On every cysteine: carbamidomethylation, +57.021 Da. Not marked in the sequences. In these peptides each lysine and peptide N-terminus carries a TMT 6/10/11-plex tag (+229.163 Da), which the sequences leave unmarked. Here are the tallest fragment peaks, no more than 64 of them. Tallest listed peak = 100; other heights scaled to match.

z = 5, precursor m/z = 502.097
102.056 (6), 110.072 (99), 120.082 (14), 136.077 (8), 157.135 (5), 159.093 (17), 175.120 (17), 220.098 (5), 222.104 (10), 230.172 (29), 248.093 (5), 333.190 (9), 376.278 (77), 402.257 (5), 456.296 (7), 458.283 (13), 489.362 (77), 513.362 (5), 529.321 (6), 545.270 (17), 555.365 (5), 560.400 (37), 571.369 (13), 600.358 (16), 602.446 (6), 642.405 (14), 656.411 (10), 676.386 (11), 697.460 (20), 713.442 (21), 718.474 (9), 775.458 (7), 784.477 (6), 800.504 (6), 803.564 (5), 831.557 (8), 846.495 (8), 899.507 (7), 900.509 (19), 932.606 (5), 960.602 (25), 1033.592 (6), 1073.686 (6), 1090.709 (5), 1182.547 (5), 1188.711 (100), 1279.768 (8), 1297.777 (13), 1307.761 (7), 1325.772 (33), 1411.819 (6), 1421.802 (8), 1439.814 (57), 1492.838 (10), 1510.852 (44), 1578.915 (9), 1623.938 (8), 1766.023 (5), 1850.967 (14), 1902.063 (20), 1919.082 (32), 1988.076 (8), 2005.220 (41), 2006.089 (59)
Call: KMIELDHNALWHALK
Conf.: 0.99
Not ruled out: none
Calculated monoisotopic mass: 2505.4499 Da | Intensity explained: 59% | Bonds covered: 13 of 14 | Protein: Large ribosomal subunit protein bL25 (rplY, Q0KEP9) | Measured neutral mass: 2505.449 Da
Assigned peaks: imm. E at 102.056, imm. H at 110.072, imm. W at 159.093, intact tag at 230.172, y1 at 376.278, y2 at 489.362, y3 at 560.400, y4 at 697.460, b2 at 718.474, a3 at 803.564, b3 at 831.557, a4 at 932.606, b4 at 960.602, b5 at 1073.686, b6 at 1188.711, a7 at 1297.777, b7-H2O at 1307.761, b7 at 1325.772, a8 at 1411.819, b8-H2O at 1421.802, b8 at 1439.814, b9-H2O at 1492.838, b9 at 1510.852, b10 at 1623.938

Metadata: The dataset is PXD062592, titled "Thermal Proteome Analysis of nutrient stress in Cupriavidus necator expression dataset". Biological source: Cupriavidus necator H16. Protease: trypsin. Acquired on Q Exactive. The software merged each recognised isotope cluster into one peak at charge 1.